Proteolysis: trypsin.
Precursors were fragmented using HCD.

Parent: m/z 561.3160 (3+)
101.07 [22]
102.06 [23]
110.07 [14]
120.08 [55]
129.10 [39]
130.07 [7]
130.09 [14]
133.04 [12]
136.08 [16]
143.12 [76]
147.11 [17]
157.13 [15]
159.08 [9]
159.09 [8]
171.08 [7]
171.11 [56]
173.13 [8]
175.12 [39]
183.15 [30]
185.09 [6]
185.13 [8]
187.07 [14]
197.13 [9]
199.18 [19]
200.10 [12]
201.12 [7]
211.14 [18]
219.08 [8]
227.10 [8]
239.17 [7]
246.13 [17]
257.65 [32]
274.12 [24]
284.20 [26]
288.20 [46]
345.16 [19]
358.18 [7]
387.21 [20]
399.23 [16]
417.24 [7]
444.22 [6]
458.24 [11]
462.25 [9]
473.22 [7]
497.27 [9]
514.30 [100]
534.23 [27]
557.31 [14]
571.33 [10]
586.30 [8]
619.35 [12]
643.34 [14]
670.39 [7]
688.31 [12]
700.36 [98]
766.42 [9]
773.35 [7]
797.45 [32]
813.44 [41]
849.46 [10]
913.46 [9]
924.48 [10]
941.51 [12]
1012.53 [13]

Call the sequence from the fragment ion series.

Precursor neutral mass is 1680.926 Da (m/z 561.3160, charge state 3+).

y ladder from the C-terminus, baseline water + proton = 19.018:
y1 175.12: +156.10 = R
y2 288.20: +113.08 = L/I
y3 417.24: +129.04 = E
y4 514.30: +97.06 = P
y5 643.34: +129.04 = E
y6 700.36: +57.02 = G
y7 813.44: +113.08 = L/I
y8 941.51: +128.07 = Q
y9 1012.53: +71.02 = A
From the end of the y ladder to the whole peptide (MH+): 669.40 = an unresolved gap

The b series goes from the N-terminus, and its starting value is a proton (1.007):
b2 171.11: +170.10 = maybe A + V, or G + L/I; order not shown
b3 284.20: +113.09 = L/I
b5 557.31: +273.11 = maybe C(+57.02) + L/I, or S + W; order not shown
b6 670.39: +113.08 = L/I

The steps fix [170.10 Da]L[273.11 Da]LAQLGEPELR, where a mass stands for residues that they leave open. Read L as L or I.

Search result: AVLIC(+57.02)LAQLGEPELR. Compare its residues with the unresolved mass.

AV accounts for the 170.10 gap (calc. 170.106).
IC(+57.02) accounts for the 273.11 gap (calc. 273.115).
Calculated mass 1680.923 Da; observed 1680.926 Da.

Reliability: 99%
Peak identities:
| m/z | ion |
|---|---|
| 175.12 | y1 |
| 288.20 | y2 |
| 417.24 | y3 |
| 514.30 | y4 |
| 257.65 | y4^2 |
| 643.34 | y5 |
| 700.36 | y6 |
| 813.44 | y7 |
| 941.51 | y8 |
| 1012.53 | y9 |
| 171.11 | b2 |
| 284.20 | b3 |
| 557.31 | b5 |
| 670.39 | b6 |
| 399.23 | y3-H2O |
| 497.27 | y4-NH3 |
| 924.48 | y8-NH3 |
| 462.25 | y8-H2O^2 |
| 143.12 | a2 |
| 157.13 | int(LA-CO) |
| 159.08 | int(GE-CO) |
| 185.13 | int(LA) |
| 187.07 | int(GE) |
| 200.10 | int(AQ) |
| 227.10 | int(EP) |
| 246.13 | int(IC(+57.02)-CO) |
| 274.12 | int(IC(+57.02)) |
| 345.16 | int(C(+57.02)LA) |
| 387.21 | int(LIC(+57.02)) |
| 458.24 | int(IC(+57.02)LA) |
| 473.22 | int(C(+57.02)LAQ) |
| 101.07 | Imm-Q |
| 102.06 | Imm-E |
| 133.04 | Imm-C(cam) |